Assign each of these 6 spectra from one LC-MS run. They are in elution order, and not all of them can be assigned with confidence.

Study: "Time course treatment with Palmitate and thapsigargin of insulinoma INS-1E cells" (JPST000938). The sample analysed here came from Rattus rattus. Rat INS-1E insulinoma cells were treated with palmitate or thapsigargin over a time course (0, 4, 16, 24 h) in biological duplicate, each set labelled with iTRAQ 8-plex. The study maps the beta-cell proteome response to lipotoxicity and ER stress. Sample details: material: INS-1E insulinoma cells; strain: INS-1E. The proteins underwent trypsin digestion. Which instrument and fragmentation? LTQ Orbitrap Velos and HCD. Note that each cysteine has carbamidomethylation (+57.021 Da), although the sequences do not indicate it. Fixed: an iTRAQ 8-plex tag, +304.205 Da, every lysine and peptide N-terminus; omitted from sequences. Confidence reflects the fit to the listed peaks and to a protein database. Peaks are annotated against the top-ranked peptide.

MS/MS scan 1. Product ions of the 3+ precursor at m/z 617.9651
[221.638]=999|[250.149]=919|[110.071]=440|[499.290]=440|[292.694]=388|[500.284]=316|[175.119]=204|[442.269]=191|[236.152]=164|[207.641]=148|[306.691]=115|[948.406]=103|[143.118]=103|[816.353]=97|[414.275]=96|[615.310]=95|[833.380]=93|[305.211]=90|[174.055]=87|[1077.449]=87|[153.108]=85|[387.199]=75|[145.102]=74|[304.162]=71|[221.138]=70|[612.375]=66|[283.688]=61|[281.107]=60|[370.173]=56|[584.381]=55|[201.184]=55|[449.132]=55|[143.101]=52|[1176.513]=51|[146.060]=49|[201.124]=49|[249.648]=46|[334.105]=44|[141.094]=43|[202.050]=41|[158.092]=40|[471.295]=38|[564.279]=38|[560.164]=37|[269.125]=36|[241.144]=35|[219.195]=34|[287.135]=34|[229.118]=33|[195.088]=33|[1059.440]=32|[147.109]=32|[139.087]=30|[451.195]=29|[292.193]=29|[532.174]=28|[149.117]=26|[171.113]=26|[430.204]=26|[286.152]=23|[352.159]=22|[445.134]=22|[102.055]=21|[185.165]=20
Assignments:
102.055	imm. E
110.071	imm. H
143.118	int(GI-28)
158.092	y1-17
171.113	int(GI)
175.119	y1
201.124	int(VE-28)
221.638	b1(2+)
229.118	int(VE)
241.144	b2-18(2+)
250.149	b2(2+)
286.152	y2-18
287.135	y2-17
304.162	y2
305.211	cleaved tag
306.691	b3(2+)
334.105	int(DW(diox))
387.199	y3-64
414.275	a1
442.269	b1
449.132	int(DW(diox)D)
451.195	y3
471.295	a2
499.290	b2
500.284	y4-64
564.279	y4
584.381	a3
612.375	b3
615.310	y5-64
833.380	y6-64
948.406	y7-64
1077.449	y8-64
1176.513	y9-64
Interpretation: HGIVEDW(diox)DLM(ox)ER
ID confidence: 85%
Lower-ranked matches: none
Molecular formula: C72[13C]7H122N21[15N]O27S

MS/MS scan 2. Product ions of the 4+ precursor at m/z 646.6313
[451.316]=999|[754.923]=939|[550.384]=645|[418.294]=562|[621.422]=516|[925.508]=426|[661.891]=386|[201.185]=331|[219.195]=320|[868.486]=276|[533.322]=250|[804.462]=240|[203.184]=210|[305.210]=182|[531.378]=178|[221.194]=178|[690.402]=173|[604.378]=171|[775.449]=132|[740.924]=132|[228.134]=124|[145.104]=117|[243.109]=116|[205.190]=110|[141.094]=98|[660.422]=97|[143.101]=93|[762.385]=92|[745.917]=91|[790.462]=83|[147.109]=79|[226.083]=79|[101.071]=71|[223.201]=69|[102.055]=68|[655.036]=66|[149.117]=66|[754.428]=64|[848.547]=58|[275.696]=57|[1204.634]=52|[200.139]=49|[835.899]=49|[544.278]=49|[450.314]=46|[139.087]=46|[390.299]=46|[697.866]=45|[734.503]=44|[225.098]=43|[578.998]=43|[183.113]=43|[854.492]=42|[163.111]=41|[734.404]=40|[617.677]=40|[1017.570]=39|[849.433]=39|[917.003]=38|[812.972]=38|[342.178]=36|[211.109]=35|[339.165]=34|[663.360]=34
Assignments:
101.071	imm. Q
102.055	imm. E
200.139	int(VQ-28)
228.134	int(VQ)
243.109	int(QN)
275.696	y2(2+)
305.210	cleaved tag
342.178	int(VQN)
390.299	a1
418.294	b1
451.316	y1
531.378	b2
550.384	y2
604.378	b5(2+)
621.422	y3
660.422	b3
661.891	b6(2+)
663.360	int(DKN(deam))
690.402	b7(2+)
734.404	int(KN(deam)GE)
734.503	y4
745.917	b8-18(2+)
754.923	b8(2+)
775.449	b4
790.462	int(LEDK)
804.462	b9(2+)
848.547	y5
868.486	b10(2+)
925.508	b11(2+)
1017.570	b13(2+)
Interpretation: LLEDKN(deam)GEVQNLAVK
ID confidence: 99%
Lower-ranked matches: none
Molecular formula: C93[13C]21H195N28[15N]3O35

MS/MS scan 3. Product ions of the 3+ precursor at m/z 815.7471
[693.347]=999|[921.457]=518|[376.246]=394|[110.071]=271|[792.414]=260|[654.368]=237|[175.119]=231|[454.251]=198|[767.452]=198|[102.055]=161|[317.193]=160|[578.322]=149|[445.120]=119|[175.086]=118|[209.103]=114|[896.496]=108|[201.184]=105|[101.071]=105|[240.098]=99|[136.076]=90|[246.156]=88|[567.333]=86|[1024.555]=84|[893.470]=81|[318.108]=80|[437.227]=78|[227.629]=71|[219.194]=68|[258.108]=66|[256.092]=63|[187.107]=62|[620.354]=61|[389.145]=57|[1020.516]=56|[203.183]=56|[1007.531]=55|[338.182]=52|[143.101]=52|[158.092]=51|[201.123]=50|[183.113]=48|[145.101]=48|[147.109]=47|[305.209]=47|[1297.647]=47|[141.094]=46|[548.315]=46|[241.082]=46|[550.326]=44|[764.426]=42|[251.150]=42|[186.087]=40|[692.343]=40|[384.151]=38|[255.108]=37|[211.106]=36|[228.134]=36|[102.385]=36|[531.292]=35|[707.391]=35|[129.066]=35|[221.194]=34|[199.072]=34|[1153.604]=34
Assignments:
101.071	imm. Q
102.055	imm. E
110.071	imm. H
158.092	y1-17
175.119	y1
183.113	int(LS-18)
186.087	int(QG)
201.123	int(LS)
209.103	int(HA)
227.629	y4(2+)
228.134	int(VQ)
240.098	int(EQ-18)
246.156	y2
251.150	int(LH)
258.108	int(EQ)
305.209	cleaved tag
317.193	y3
318.108	int(W(ox)D)
338.182	int(SLH)
376.246	b1
437.227	y4-17
454.251	y4
550.326	a2
567.333	y5
578.322	b2
654.368	y6
693.347	b3
764.426	a4
767.452	y7
792.414	b4
893.470	a5
896.496	y8
921.457	b5
1007.531	y9-17
1020.516	b6
1024.555	y9
1153.604	y10
1297.647	y12
Interpretation: AW(ox)DVEVQGSEQELSLHAAR
ID confidence: 90%
Lower-ranked matches: none
Molecular formula: C98[13C]7H165N30[15N]O36

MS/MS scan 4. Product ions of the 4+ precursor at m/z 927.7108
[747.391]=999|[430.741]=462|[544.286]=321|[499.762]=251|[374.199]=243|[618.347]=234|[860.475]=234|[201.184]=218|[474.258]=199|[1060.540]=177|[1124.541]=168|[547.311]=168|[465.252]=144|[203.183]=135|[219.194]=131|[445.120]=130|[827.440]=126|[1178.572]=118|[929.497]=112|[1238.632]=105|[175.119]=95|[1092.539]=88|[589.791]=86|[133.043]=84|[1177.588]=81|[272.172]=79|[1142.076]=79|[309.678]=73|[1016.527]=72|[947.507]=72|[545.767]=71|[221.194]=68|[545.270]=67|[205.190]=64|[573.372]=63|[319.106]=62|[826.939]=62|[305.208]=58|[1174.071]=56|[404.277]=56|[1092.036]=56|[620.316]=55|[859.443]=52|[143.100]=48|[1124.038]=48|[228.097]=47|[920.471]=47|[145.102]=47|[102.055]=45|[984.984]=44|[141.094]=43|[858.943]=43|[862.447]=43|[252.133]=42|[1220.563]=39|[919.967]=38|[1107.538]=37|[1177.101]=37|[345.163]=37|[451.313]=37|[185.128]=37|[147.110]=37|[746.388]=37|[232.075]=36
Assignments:
102.055	imm. E
133.043	imm. C(cam)
175.119	y1
305.208	cleaved tag
319.106	int(SCA)
345.163	int(CAL)
547.311	b4
618.347	b5
620.316	y5-64
747.391	b6
826.939	y11-64(2+)
858.943	y11(2+)
859.443	y11(2+) M+1
860.475	b7
862.447	y7-64
929.497	b8-18
947.507	b8
1060.540	y9-64
1092.036	y16-64(2+)
1092.539	y16-64(2+) M+1
1107.538	b9
1124.038	y16(2+)
1124.541	y9
1178.572	b10
1220.563	y10-64
Interpretation: GGGAAEISCALAVSQEADKCPTLEQYAM(ox)R
ID confidence: 75%
Lower-ranked matches: GGGAAEISCALAVSQEADKCP(ox)TLEQYAMR (prob. 10%)

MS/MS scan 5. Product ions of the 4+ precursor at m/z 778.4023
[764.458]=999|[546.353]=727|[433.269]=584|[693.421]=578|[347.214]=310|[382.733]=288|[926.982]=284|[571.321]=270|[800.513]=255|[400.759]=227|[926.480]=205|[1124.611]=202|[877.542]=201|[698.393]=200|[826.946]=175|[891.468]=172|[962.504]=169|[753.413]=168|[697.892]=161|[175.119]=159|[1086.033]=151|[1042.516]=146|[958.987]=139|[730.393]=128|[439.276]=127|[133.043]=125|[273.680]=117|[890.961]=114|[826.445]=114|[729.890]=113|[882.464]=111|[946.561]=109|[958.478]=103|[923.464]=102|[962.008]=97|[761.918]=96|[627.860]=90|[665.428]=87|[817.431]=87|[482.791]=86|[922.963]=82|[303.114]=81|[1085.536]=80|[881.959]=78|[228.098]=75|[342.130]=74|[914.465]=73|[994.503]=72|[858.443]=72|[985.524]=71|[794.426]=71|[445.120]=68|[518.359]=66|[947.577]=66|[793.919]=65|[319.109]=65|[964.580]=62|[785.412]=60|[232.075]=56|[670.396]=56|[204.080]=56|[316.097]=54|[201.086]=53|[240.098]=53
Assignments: none
Interpretation: no reliable match

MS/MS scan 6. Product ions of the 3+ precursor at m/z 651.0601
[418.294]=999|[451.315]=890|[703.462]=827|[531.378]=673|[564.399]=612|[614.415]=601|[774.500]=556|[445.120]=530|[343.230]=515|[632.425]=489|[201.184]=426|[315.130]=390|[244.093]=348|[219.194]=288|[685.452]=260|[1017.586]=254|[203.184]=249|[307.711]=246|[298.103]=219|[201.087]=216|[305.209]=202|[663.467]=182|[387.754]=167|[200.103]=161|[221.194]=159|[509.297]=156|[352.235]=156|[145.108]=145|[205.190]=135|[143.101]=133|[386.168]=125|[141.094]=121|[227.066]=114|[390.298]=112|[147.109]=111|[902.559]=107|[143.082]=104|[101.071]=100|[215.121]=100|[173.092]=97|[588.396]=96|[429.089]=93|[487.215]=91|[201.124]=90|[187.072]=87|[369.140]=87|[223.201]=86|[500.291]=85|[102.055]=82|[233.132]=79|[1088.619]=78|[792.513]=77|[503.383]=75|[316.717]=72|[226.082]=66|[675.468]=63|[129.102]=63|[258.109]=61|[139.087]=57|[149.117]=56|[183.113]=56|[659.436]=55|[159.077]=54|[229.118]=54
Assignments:
101.071	imm. Q
102.055	imm. E
143.082	int(AA)
159.077	int(DA-28)
173.092	int(TA)
187.072	int(DA)
200.103	int(AQ)
201.087	int(AE)
201.124	int(EV-28)
229.118	int(EV)
244.093	int(QD)
258.109	int(DAA)
305.209	cleaved tag
315.130	int(AQD)
386.168	int(AAQD)
387.754	y4-18(2+)
390.298	a1
418.294	b1
451.315	y1
503.383	a2
531.378	b2
564.399	y2
614.415	b3-18
632.425	b3
663.467	y3
675.468	a4
685.452	b4-18
703.462	b4
774.500	b5
792.513	y4
902.559	b6
1017.586	b7
1088.619	b8
Interpretation: LLTAAQDAAEVLK
ID confidence: 99%
Lower-ranked matches: none
Molecular formula: C73[13C]14H151N21[15N]2O26 | Specificity: one end was not made by the enzyme